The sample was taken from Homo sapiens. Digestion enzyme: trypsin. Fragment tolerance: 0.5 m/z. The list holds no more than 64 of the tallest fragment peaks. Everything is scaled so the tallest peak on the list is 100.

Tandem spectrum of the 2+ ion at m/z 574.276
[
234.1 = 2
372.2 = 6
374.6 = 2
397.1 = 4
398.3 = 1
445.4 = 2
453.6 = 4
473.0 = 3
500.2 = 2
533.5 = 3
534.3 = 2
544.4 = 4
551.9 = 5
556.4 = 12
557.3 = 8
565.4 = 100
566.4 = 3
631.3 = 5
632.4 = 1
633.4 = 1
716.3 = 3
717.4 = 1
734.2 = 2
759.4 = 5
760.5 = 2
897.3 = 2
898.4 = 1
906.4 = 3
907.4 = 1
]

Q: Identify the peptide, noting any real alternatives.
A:
1. QLM(ox)QSFYSK (prob. 99%)

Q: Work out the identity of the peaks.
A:
234.1 y2
372.2 b3-NH3
397.1 y3
398.3 y3 M+1
453.6 y7++
500.2 b4-NH3
544.4 y4
565.4 precursor-H2O++
631.3 y5
632.4 y5 M+1
759.4 y6
760.5 y6 M+1
897.3 b7-NH3
898.4 b7-NH3 M+1
906.4 y7
907.4 y7 M+1

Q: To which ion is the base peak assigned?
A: The peak at m/z 565.4 is precursor-H2O++: the whole peptide after loss of water.

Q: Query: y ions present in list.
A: y2, y3, y4, y5, y6 and y7.